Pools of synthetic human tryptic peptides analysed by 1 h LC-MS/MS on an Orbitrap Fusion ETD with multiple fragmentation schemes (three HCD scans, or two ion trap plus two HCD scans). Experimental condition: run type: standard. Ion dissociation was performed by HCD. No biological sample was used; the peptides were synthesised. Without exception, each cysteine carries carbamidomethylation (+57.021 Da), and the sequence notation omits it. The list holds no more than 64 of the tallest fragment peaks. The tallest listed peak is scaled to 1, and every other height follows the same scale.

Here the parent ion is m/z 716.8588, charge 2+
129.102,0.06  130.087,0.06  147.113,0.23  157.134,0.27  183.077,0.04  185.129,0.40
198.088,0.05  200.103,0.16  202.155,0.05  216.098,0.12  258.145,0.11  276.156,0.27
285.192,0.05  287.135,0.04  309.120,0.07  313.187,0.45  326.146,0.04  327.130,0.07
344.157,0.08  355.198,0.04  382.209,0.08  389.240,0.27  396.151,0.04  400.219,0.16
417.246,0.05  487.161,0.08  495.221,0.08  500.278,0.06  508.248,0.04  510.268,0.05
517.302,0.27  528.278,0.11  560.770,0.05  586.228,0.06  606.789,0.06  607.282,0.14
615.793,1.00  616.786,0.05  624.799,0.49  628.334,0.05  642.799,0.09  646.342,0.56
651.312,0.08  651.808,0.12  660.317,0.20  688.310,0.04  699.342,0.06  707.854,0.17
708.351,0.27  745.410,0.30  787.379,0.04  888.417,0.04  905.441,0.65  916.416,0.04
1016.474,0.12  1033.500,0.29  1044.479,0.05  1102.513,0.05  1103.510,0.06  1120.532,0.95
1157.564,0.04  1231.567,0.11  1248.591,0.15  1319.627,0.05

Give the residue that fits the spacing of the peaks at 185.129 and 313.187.
The observed gap, 128.058, agrees with the residue mass of glutamine (Q), 128.059.

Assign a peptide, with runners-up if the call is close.
LAQSQCVEQLEK (confidence 99%)

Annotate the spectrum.
mz,ion
147.11,y1
276.16,y2
389.24,y3
517.30,y4
646.34,y5
745.41,y6
905.44,y7
1033.50,y8
1120.53,y9
560.77,y9^2
1248.59,y10
624.80,y10^2
1319.63,y11
660.32,y11^2
185.13,b2
313.19,b3
400.22,b4
528.28,b5
688.31,b6
787.38,b7
916.42,b8
1044.48,b9
1157.56,b10
129.10,y1-H2O
130.09,y1-NH3
258.15,y2-H2O
628.33,y5-H2O
888.42,y7-NH3
1016.47,y8-NH3
508.25,y8-H2O^2
1102.51,y9-H2O
1103.51,y9-NH3
1231.57,y10-NH3
615.79,y10-H2O^2
651.31,y11-H2O^2
651.81,y11-NH3^2
382.21,b4-H2O
510.27,b5-H2O
157.13,a2
285.19,a3
707.85,precursor-H2O^2
708.35,precursor-NH3^2
198.09,internal QS-H2O
200.10,internal AQ
216.10,internal QS
287.14,internal AQS
326.15,internal QSQ-H2O
344.16,internal QSQ

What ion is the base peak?
The ion observed at m/z 615.793 is y10-H2O^2. It represents the last 10 residues (QSQCVEQLEK), charge 2+ after loss of water.